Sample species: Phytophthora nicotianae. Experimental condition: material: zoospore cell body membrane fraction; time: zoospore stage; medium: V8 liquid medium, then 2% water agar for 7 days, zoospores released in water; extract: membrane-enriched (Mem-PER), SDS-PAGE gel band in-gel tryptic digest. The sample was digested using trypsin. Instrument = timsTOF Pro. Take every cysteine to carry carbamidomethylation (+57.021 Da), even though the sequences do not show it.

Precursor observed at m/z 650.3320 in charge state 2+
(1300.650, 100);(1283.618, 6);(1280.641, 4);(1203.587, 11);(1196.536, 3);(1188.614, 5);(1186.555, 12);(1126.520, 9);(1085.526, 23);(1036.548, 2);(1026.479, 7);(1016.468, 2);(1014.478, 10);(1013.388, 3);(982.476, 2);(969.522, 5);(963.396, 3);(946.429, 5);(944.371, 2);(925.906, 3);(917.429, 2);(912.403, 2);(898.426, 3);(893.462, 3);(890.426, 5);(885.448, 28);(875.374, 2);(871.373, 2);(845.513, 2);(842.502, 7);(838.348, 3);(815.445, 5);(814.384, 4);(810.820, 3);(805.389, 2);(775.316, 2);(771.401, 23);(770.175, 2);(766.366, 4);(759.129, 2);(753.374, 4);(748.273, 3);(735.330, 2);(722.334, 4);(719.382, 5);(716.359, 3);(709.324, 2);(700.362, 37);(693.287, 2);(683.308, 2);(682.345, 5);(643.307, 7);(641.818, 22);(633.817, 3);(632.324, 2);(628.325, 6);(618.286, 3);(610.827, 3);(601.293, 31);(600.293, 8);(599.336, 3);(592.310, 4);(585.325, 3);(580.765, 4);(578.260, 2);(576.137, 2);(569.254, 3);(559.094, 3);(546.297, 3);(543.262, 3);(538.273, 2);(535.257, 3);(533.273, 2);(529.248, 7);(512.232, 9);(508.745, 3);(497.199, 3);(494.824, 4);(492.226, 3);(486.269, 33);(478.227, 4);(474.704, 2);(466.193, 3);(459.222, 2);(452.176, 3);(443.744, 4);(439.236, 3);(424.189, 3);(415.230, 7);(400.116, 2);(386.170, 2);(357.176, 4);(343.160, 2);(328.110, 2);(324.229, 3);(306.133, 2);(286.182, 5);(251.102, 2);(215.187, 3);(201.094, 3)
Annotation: 486.269 is y4, 601.293 is y5 +D, 700.362 is y6 +V, 771.401 is y7 +A, 885.448 is y8 +N, 1014.478 is y9 +E, 1085.526 is y10 +A, 543.262 is y10(2+), 1186.555 is y11 +T, 600.293 is b6, 814.384 is b8 +VD, 1026.479 is b10 +PD, 753.374 is y7-H2O, 512.232 is b5-NH3, 682.345 is b7-NH3, 641.818 is p-NH3(2+)
Proposed peptide: ITAENAVDPDVR
Estimated probability: 99%
Modified residues: none; Molecular formula: C54H90N16O21; Calculated mass: 1298.6466 Da; Error: +2.2 ppm; Backbone bonds with an ion: 9 of 11